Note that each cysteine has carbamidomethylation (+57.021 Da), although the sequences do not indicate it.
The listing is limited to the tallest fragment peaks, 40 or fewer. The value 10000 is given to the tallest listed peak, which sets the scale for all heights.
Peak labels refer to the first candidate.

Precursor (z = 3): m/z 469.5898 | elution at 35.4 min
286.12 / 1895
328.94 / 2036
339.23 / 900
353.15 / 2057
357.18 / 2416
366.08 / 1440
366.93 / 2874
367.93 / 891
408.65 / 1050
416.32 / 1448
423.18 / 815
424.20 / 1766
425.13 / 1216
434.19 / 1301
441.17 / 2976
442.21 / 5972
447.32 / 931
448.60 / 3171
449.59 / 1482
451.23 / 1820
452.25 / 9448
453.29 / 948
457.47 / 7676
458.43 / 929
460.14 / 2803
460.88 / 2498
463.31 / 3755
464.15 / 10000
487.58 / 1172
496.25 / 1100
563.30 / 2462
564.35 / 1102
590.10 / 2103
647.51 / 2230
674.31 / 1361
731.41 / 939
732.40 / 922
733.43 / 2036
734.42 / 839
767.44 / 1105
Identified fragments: 357.18 b3 | 366.08 b7++ | 416.32 y4 | 423.18 b8++ | 496.25 b9++ | 563.30 y5 | 564.35 y5 isotope | 590.10 y11++ | 647.51 y12++ | 674.31 b6 | 731.41 b7 | 733.43 y7 | 734.42 y7 isotope
Shortlist:
1) LDKDTTGLM(+15.99)VVAK 99%
Modifications: oxidation on M9
Molecular formula: C60H107N15O21S
Theoretical neutral mass: 1405.7487 Da
Error: -0.8 ppm
Source protein: Ribosomal large subunit pseudouridine synthase D (rluD, Q8X9F0)
Protein positions: 138-150
Protein's organism: Escherichia coli
Order not shown by the fragments: D4-T6, V10-K13

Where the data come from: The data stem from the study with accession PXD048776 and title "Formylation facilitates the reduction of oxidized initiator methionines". Origin (species): Escherichia coli. Conditions of this sample: method: C18 nanoLC, Orbitrap Fusion Lumos, positive mode, DDA CID. Cleaved with trypsin. Peptide fragmentation: CID. Fragment masses are of low resolution, good to about 0.5 m/z.